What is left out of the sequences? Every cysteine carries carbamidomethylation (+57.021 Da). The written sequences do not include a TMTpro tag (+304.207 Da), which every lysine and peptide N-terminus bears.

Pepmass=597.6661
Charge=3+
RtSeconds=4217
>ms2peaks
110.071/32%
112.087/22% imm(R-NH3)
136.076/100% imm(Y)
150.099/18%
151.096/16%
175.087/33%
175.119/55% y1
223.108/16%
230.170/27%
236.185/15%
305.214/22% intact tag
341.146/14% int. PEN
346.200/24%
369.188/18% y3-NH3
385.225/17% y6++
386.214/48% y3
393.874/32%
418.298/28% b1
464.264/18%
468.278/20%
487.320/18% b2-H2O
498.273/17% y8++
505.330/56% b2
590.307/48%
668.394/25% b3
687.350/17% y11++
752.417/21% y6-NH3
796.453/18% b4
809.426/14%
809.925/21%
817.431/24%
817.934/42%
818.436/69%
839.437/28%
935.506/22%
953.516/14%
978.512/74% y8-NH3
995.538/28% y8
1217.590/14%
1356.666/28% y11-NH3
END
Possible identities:
1) ISYQPENIRPNR (99%)
PTMs: only the fixed ones; Molecular formula: C72[13C]7H128N22[15N]2O23; Calculated mass: 1789.9760 Da; Mass error: +0.3 ppm; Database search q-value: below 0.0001; Source protein: Tripartite motif-containing protein 5 (TRIM5, Q9C035); Location: 60-71; Observed mass: 1789.976 Da; Residues the ladder does not order: P5-E6, N7-R9, P10-N11

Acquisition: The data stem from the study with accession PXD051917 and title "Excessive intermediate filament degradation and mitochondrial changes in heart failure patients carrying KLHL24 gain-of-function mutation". The biological source of the sample is Homo sapiens. The study asks how a gain-of-function mutation in the ubiquitin ligase adaptor KLHL24 causes heart failure. It compares patient-derived induced pluripotent stem cell cardiomyocytes carrying the mutation with gene-repaired isogenic controls by TMT proteomics, and patient left ventricle tissue with control tissue by label-free proteomics. The peptides result from digestion with trypsin. For these measurements the instrument was Orbitrap Exploris 480 and fragmentation was done by HCD.